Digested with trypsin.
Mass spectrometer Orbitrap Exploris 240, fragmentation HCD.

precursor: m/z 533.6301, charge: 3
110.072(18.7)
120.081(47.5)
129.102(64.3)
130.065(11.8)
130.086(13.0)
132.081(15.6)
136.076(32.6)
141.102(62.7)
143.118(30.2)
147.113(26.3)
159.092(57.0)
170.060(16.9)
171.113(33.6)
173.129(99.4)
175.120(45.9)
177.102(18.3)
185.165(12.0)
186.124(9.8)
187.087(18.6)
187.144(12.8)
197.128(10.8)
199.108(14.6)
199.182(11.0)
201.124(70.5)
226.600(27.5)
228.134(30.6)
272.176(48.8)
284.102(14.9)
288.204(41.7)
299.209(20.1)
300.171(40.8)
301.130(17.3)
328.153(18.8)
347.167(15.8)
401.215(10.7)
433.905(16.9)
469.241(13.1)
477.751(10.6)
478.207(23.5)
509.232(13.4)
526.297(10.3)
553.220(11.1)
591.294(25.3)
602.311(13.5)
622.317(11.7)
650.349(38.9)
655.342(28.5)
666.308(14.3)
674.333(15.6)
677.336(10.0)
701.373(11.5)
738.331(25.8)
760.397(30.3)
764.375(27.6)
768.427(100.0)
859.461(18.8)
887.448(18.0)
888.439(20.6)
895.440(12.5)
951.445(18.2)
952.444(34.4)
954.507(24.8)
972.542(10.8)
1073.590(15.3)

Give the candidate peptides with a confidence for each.
SIVPETLVSSGKPER
Reliability: 99%

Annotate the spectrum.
{"175.12": "y1+ +R", "401.22": "y3+ +PE", "760.40": "y7+", "859.46": "y8+ +V", "972.54": "y9+ +L", "1073.59": "y10+ +T", "650.35": "y12++ +PE", "433.91": "y12+++", "201.12": "b2+ +SI", "526.30": "b5+ +VPE", "655.34": "y6-H2O+", "173.13": "a2+", "328.15": "internal PET"}
Probable co-eluting peptide: IGGVM(ox)IMGDR, charge 2, m/z 532.77; its peaks: b2+ 171.11, b3+ 228.13, y3+ 347.17, y4+ 478.21, y5+ 591.29, y6+ 738.33, y9+ 951.45